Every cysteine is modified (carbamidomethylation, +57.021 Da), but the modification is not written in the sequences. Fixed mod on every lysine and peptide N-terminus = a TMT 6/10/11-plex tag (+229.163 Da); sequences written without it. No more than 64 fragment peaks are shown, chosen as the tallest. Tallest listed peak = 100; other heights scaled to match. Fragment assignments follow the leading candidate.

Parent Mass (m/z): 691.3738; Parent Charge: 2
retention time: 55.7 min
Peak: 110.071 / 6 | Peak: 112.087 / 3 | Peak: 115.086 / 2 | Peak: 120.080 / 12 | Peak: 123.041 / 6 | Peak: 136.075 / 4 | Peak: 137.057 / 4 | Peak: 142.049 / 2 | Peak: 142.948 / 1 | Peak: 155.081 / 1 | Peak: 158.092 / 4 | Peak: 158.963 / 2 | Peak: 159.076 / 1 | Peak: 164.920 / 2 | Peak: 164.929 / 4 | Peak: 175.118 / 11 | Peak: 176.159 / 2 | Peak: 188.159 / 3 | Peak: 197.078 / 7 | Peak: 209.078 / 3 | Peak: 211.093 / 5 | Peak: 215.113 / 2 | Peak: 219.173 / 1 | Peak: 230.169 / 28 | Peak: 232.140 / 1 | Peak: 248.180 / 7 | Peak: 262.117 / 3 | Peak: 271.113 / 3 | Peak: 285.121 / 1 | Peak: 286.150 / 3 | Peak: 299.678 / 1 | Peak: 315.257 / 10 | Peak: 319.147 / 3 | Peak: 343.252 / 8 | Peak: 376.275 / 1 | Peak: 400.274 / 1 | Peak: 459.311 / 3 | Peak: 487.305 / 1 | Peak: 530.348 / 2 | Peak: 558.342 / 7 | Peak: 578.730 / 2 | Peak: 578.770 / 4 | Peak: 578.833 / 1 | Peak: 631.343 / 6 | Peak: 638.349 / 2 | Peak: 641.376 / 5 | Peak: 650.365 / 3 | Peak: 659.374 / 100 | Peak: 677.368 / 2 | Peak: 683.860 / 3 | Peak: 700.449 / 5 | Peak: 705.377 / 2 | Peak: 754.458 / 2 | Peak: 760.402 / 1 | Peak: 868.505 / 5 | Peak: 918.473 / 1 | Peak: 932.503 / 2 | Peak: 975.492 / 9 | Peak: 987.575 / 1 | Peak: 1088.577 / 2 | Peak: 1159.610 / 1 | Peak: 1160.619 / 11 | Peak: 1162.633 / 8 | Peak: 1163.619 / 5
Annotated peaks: 175.118 is y1 | 232.140 is y2 | 677.368 is y7 | 343.252 is b1 | 400.274 is b2 | 487.305 is b3 | 558.342 is b4 | 705.377 is b5 | 932.503 is b8 | 158.092 is y1-NH3 | 215.113 is y2-NH3 | 286.150 is y3-NH3 | 760.402 is y8-CH4SO | 918.473 is y10-CH4SO | 975.492 is y11-CH4SO | 641.376 is b5-CH4SO | 754.458 is b6-CH4SO | 868.505 is b8-CH4SO | 315.257 is a1 | 459.311 is a3 | 530.348 is a4 | 659.374 is precursor-CH4SO^2+ | 112.087 is R-NH3 immonium | 120.080 is F immonium | 230.169 is cleaved tag
Possible peptides:
1. LGSAM[Oxidation]IGGFAGR (99%)
Theoretical neutral mass: 1380.7387 Da
Intensity explained: 63%
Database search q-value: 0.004
Protein: Myelin expression factor 2 (Myef2, Q8C854)
Protein positions: 426-437
Taxon: Mus musculus
Neutral mass: 1380.733 Da

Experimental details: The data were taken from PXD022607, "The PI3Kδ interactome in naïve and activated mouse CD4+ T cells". Sample source (organism): Mus musculus. Recorded for this sample: material: CD4+ T cell blasts; extract: streptavidin affinity purification; mixed: p110δ-AviTag vs control pull-down, unstimulated vs TCR-stimulated. The digesting enzyme was trypsin. Fragment spectra were generated by HCD and measured on Q Exactive Plus.